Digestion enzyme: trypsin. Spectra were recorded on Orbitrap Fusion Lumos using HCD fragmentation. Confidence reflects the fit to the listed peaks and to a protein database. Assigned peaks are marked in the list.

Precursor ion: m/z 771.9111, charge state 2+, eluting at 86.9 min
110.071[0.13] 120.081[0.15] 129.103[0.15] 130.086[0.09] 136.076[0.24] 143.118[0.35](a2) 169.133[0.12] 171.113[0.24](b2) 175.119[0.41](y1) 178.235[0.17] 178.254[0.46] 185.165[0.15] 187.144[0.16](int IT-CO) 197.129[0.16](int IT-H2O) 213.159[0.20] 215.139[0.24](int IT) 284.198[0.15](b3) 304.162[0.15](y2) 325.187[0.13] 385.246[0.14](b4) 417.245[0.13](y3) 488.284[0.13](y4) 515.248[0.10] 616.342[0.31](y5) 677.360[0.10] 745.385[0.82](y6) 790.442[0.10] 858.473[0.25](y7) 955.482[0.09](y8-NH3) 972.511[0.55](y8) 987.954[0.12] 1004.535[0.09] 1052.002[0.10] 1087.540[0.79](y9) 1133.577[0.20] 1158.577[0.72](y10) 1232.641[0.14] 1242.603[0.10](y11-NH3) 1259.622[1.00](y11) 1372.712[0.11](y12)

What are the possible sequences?
GLITADNIEQAIER
Probability: 99%

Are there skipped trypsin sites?
Missed cleavages: none.